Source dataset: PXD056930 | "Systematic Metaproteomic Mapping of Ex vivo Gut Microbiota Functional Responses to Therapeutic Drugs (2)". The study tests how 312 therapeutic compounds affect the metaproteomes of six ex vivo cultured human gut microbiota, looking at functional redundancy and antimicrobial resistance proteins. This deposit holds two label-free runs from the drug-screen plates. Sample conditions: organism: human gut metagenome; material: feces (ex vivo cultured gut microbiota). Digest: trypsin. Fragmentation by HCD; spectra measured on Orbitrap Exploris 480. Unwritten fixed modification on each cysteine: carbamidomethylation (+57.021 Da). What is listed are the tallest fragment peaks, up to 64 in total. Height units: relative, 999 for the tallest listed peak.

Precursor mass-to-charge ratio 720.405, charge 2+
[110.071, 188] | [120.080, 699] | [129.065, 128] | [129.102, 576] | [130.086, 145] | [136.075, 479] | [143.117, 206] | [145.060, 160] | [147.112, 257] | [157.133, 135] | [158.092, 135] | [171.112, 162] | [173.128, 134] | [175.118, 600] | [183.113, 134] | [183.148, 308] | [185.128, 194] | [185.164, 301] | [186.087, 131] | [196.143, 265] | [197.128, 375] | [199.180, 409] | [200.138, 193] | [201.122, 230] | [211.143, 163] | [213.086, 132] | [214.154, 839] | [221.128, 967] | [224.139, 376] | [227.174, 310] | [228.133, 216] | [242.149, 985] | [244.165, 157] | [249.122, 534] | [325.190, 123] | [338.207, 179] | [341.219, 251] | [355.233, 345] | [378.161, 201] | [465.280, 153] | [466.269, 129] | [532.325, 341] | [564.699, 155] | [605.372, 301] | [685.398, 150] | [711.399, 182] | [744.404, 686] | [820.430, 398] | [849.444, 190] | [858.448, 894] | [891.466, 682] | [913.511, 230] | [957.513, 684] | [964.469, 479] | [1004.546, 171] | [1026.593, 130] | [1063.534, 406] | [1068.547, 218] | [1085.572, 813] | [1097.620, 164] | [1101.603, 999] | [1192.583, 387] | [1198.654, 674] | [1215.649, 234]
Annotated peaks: 175.118 is y1+, 532.325 is y4+, 744.404 is y6+, 858.448 is y7+, 957.513 is y8+, 1085.572 is y9+, 1198.654 is y10+, 242.149 is b2+, 355.233 is b3+, 158.092 is y1-NH3+, 1068.547 is y9-NH3+, 224.139 is b2-H2O+, 338.207 is b3-NH3+, 465.280 is b4-H2O+, 466.269 is b4-NH3+, 1004.546 is b9-NH3+, 214.154 is a2+, 711.399 is precursor-H2O++, 199.180 is int LI-CO, 200.138 is int QV-CO, 213.086 is int PD, 227.174 is int LI, 228.133 is int QV, 341.219 is int IQV
Possible peptides: {"QLIQVNPDILMR": "almost certain"}
Chemical formula: C63H110N18O18S
Share of listed intensity explained: 45%
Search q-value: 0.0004
Observed mass: 1438.795 Da
Order not fixed by the main ion series: Q1-L2, P7-D8, I9-M11